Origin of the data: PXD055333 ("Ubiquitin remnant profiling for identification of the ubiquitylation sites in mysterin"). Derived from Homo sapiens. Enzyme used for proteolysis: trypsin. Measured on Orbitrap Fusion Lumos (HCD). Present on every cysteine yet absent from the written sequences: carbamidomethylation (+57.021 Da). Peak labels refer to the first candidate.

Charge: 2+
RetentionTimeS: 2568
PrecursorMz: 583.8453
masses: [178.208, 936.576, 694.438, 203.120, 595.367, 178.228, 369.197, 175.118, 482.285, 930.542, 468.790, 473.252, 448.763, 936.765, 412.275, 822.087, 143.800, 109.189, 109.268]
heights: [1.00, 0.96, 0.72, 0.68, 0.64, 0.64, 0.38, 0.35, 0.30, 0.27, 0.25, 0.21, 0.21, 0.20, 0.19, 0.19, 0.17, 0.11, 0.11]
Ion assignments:
y1 +R	175.118
y3 +GH	369.197
y4 +L	482.285
y5 +L	595.367
y6 +V	694.438
y7 +K[GG]	936.576
y7(2+)	468.790
b3 +MVK[GG]	473.252
a2	203.120
Candidates, best first:
* MVK[GG]VLLGHR (confidence 0.99)
Chemical formula: C51H91N17O12S; Precursor mass error: +0.6 ppm; Bond coverage: 6 of 8; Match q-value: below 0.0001; Protein: E3 ubiquitin-protein ligase HERC2 (HERC2, O95714); Position in protein: 3144-3152; Species: Homo sapiens